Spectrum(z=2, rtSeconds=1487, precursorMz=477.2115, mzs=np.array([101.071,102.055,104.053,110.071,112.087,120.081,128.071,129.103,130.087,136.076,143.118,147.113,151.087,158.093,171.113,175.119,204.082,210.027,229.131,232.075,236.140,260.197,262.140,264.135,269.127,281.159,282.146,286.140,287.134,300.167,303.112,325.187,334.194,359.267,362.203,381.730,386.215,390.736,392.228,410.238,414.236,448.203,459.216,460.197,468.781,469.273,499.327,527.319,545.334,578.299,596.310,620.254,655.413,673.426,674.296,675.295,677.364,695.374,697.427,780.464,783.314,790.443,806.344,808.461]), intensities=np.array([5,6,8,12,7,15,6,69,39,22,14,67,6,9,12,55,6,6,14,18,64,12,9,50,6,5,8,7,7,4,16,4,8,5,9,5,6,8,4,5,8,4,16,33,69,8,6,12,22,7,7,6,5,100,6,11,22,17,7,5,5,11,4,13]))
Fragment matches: y1-18 (129.103), y1-17 (130.087), Imm-Y (136.076), a2 (143.118), y1 (147.113), b2 (171.113), y2 (262.140), y4 (448.203), y6 (620.254), y7 (783.314)
Rank 1: VAYGDAN[+0.9840]DK
Confidence: 85%
Monoisotopic mass: 952.4138 Da
Cleavages seen: 5 of 8
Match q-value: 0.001
Precursor neutral mass: 952.408 Da
Stretches of unproven order: V1-A2, G4-D5, A6-N7

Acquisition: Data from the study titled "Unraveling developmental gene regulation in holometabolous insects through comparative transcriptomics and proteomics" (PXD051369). Organism of origin: Bombyx mori. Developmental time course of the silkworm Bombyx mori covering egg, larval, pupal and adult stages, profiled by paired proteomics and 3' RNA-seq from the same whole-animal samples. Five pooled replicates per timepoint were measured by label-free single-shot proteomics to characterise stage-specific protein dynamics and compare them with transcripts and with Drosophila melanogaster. The sample: material: whole animal; time: pupa, day 3 post-pupation; stage: pupa. Enzymatic digestion was performed using trypsin. The mass spectrometer used was Orbitrap Exploris 480, with HCD as the fragmentation method.